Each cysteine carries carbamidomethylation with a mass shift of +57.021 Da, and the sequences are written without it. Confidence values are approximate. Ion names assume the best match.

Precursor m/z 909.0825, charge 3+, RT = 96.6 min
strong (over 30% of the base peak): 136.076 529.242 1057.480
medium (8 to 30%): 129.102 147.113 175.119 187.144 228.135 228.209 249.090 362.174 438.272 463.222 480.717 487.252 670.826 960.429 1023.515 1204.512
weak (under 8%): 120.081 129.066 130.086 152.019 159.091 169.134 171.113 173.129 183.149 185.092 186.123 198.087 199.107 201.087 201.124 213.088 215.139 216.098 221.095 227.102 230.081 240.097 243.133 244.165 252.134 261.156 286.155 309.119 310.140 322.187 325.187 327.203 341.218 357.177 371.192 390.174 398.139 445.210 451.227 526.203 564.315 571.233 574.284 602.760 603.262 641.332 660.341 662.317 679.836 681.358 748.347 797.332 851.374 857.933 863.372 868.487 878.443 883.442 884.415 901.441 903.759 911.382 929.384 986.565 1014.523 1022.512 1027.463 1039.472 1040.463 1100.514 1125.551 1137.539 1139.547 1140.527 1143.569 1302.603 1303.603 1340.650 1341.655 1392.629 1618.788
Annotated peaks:
147.11 y1
261.16 y2
487.25 y4
574.28 y5
748.35 y7
863.37 y8
960.43 y9
480.72 y9^2
1057.48 y10
529.24 y10^2
1204.51 y11
602.76 y11^2
215.14 b2
362.17 b3
463.22 b4
901.44 b8
1014.52 b9
1143.57 b10
129.10 y1-H2O
130.09 y1-NH3
1039.47 y10-H2O
1303.60 y23-H2O^2
445.21 b4-H2O
641.33 b6-H2O
883.44 b8-H2O
884.42 b8-NH3
1125.55 b10-H2O
1340.65 b12-H2O
187.14 a2
171.11 int. TP-CO
185.09 int. SP
198.09 int. QS-H2O
199.11 int. TP
213.09 int. PD
216.10 int. QS
221.10 int. M[Oxidation]T-CO
227.10 int. PE
228.14 int. VQ
243.13 int. LE
249.09 int. M[Oxidation]T
310.14 int. PPD
325.19 int. PVQ
357.18 int. NLE
371.19 int. LEQ
398.14 int. SYM[Oxidation]
571.23 int. PPDSSS
681.36 int. PVQNLE
136.08 Y immonium
603.26 y11^2 isotope
1341.66 b12-H2O isotope
Best hit: TLM[Oxidation]TPVQNLEQSYM[Oxidation]PPDSSSPENK
Chance of being right: 0.99
Modified residues: oxidation on M3 and oxidation on M14
Elemental formula: C114H181N29O44S2
Monoisotopic mass: 2724.2259 Da
Share of listed intensity explained: 67%
Cleavages seen: 15 of 23
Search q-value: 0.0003
Protein match: Interleukin-1 receptor-associated kinase 4 (IRAK4, Q9NWZ3)
Protein positions: 133-156
Species: Homo sapiens
Measured neutral mass: 2724.226 Da

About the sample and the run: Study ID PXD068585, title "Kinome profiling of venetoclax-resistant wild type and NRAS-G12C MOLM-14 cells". This one is from Homo sapiens. Experimental condition: strain: MOLM-14; material: cells; genotype: NRAS G12C; extract: multiplexed kinase inhibitor bead enrichment. The sample was digested using trypsin. Instrument and fragmentation method: Q Exactive HF, HCD.